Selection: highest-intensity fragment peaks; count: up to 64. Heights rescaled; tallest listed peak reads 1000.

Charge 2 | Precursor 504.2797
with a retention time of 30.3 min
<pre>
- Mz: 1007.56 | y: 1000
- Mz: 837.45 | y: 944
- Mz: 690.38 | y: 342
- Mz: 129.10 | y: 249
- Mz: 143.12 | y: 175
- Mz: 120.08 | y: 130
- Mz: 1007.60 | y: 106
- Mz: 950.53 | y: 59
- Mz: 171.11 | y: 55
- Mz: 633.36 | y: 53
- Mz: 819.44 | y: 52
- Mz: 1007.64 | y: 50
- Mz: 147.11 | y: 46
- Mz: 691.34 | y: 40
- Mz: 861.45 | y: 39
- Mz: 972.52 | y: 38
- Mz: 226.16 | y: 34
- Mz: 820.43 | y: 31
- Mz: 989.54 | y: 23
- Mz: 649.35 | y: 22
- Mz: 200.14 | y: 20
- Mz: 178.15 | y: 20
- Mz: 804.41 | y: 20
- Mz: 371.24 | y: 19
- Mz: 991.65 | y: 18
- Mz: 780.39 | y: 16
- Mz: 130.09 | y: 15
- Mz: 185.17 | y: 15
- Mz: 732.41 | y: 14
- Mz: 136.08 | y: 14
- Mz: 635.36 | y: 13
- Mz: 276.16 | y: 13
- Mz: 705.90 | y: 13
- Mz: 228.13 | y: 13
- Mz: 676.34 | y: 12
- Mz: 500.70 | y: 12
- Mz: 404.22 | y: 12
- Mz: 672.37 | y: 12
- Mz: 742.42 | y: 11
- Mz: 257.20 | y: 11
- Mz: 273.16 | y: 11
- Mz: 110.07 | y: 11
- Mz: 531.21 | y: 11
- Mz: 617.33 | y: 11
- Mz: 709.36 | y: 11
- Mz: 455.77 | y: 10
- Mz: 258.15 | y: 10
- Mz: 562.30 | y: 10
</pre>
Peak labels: 147.11 -> y1, 276.16 -> y2, 404.22 -> y3, 633.36 -> y5, 690.38 -> y6, 837.45 -> y7, 950.53 -> y8, 171.11 -> b2, 732.41 -> b7, 861.45 -> b8, 129.10 -> y1-H2O, 130.09 -> y1-NH3, 258.15 -> y2-H2O, 672.37 -> y6-H2O, 819.44 -> y7-H2O, 820.43 -> y7-NH3, 143.12 -> a2, 1007.56 -> precursor, 120.08 -> Imm-F
Likeliest peptide: GLFGKTQEK
Match confidence: high
Mods: none
Chemical formula: C45H74N12O14
Calculated monoisotopic mass: 1006.5447 Da
Precursor mass error: +0.1 ppm
Cleavages seen: 7 of 8
Protein match: Charged multivesicular body protein 3 (CHMP3, Q9Y3E7)
Residues: 2-10
Order taken from the database: K5-T6

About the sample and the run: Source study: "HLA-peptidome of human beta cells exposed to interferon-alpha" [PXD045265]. Origin (species): Homo sapiens. Recorded for this sample: strain: ECN90 beta-cell line; material: pancreatic beta cells; treatment: interferon-alpha; fraction: even HPLC fractions pool. Digestion enzyme: none used. The experiment used Q Exactive HF as its mass spectrometer.